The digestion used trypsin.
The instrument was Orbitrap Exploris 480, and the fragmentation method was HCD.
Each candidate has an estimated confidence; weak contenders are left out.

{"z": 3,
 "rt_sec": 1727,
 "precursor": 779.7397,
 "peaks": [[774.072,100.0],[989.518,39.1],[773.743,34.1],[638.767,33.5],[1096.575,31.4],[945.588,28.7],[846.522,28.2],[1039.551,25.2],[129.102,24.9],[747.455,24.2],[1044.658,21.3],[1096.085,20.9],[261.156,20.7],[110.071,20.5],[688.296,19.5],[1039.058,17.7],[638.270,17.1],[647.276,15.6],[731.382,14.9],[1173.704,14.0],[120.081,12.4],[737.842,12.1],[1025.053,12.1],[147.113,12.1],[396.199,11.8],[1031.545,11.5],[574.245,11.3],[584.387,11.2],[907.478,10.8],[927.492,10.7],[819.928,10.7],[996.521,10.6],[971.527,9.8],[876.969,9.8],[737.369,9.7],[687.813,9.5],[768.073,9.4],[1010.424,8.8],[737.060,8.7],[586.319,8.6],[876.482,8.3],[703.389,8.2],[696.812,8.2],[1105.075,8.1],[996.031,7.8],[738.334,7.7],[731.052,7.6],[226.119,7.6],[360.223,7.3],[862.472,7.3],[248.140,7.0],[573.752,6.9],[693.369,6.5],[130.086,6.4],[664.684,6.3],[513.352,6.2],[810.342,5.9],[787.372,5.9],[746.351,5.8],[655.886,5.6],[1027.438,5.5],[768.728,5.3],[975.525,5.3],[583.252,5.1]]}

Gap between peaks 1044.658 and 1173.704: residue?
Subtraction gives 129.046, which matches the residue mass of glutamate (E) (129.043).

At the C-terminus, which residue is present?
R, that is, arginine.

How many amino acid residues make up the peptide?
Its length is 20 residues.

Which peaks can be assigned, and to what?
- y(4)+, 513.352
- y(5)+, 584.387
- y(6)+, 747.455
- y(7)+, 846.522
- y(8)+, 945.588
- y(9)+, 1044.658
- y(10)+, 1173.704
- y(11)++, 655.886
- y(16)++, 927.492
- y(17)++, 996.031
- y(18)++, 1031.545
- y(19)++, 1105.075
- b(9)+, 1027.438
- b(11)++, 647.276
- b(12)++, 696.812
- b(13)++, 746.351
- y(19)-H2O++, 1096.085
- y(19)-NH3++, 1096.575
- b(7)-NH3+, 810.342
- b(9)-NH3+, 1010.424
- b(10)-H2O++, 573.752
- b(10)-NH3++, 574.245
- b(11)-H2O++, 638.270
- b(11)-NH3++, 638.767
- b(12)-H2O++, 687.813
- b(12)-NH3++, 688.296
- b(13)-NH3++, 737.842
- b(14)-NH3++, 787.372
- a(2)+, 248.140
- parent-H2O+++, 773.743
- parent-NH3+++, 774.072
- Imm-H, 110.071
- Imm-F, 120.081

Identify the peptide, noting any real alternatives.
QFAHDLDEAHEVVVYAKLPR, probability 99%

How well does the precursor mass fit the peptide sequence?
Calculation gives m/z 779.7377, hence an error of +2.5 ppm.

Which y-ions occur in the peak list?
y4, y5, y6, y7, y8, y9, y10, y11, y16, y17, y18 and y19.

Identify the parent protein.
Type III restriction protein res subunit (Amuc_1522, B2ULF6), residues 906 to 925.

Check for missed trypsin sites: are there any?
1, after K17.